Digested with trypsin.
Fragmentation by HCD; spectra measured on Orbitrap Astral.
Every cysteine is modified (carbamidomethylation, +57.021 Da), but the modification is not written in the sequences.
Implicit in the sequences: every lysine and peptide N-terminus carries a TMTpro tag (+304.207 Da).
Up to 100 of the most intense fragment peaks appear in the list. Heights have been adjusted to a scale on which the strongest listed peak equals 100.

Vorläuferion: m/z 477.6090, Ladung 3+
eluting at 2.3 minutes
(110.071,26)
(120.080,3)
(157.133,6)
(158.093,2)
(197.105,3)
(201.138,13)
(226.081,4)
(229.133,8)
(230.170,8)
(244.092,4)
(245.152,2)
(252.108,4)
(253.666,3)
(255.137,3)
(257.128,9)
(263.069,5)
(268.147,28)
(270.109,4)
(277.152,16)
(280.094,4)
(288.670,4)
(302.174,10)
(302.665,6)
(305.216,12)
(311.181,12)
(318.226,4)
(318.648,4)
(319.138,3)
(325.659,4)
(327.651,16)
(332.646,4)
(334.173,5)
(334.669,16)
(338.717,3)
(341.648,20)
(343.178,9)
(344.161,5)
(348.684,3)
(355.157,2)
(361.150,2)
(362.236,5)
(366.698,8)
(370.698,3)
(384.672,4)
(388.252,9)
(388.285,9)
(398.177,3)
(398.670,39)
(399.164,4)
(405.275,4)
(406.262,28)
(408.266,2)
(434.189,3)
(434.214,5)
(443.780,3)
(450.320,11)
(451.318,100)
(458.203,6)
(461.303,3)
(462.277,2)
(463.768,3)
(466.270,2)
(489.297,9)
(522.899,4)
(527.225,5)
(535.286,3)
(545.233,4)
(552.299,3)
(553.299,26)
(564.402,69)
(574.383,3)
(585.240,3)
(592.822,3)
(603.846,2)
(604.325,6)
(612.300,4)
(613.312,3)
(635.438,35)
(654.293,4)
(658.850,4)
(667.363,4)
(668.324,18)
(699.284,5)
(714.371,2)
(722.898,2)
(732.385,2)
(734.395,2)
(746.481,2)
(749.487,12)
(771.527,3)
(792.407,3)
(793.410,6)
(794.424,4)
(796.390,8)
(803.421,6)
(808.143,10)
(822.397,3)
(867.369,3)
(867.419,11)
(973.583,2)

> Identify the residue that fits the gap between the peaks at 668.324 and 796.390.
The spacing of 128.066 matches glutamine (Q), whose residue mass is 128.059.

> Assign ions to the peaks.
451.318 = y_1, 564.402 = y_2, 635.438 = y_3, 318.226 = y_3^2+, 406.262 = b_1, 553.299 = b_2, 668.324 = b_3, 796.390 = b_4, 867.419 = b_5, 746.481 = y_4-NH3, 489.297 = b_2-CH4SO, 535.286 = b_2-H2O, 604.325 = b_3-CH4SO, 732.385 = b_4-CH4SO, 803.421 = b_5-CH4SO, 305.216 = tag ion

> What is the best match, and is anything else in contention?
* TM(ox)DQALK 99%

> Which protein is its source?
Isoform 2 of Tropomyosin beta chain (TPM2, P07951-2), residues 199 to 205; it is shared, with other genes numbering 1.

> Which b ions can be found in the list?
b1, b2, b3, b4 and b5.